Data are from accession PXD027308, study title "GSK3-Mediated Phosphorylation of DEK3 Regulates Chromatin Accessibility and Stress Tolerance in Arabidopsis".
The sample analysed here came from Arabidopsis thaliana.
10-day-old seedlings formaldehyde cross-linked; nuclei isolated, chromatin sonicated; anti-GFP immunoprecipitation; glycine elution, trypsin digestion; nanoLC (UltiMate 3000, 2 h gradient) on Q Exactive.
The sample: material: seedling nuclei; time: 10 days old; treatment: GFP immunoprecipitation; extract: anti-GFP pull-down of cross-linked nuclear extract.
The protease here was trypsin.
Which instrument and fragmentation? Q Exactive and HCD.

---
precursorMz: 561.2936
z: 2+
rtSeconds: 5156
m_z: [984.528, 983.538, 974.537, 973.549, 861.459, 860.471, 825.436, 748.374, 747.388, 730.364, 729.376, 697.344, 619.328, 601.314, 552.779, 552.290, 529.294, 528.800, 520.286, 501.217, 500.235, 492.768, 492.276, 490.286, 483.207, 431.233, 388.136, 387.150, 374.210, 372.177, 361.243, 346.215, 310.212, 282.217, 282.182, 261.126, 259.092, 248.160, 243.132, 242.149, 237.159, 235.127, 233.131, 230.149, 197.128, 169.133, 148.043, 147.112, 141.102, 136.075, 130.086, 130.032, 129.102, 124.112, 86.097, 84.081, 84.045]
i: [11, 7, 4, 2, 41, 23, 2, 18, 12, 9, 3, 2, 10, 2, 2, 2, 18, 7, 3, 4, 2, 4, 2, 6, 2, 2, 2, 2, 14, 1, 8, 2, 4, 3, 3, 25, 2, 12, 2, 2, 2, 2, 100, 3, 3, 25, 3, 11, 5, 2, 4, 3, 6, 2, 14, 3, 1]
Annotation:
147.112	y1
248.160	y2
361.243	y3
490.286	y4
619.328	y5
748.374	y6
861.459	y7
431.233	y7(2+)
974.537	y8
261.126	b2
374.210	b3
129.102	y1-H2O
130.086	y1-NH3
230.149	y2-H2O
601.314	y5-H2O
730.364	y6-H2O
197.128	b2-CH4SO
310.212	b3-CH4SO
233.131	a2
346.215	a3
529.294	precursor-CH4SO(2+)
552.290	precursor-H2O(2+)
552.779	precursor-NH3(2+)
243.132	IQ(deam) internal
259.092	Q(deam)E internal
372.177	IQ(deam)E internal
388.136	Q(deam)EE internal
501.217	IQ(deam)EE internal
84.045	immonium E-H2O
84.081	immonium K-NH3
86.097	immonium L/I
Ranking:
1) M(ox)IIQ(deam)EELTK [high, 90%]
2) M(ox)IIQEELTK isolated at M+1 [very low, 10%]
PTMs: oxidation on M1 and deamidation on Q4
Precursor error: +3.6 ppm
Explained intensity: 72%
Cleavages seen: 8 of 8
Precursor neutral mass: 1120.573 Da
Order not fixed by the main ion series: none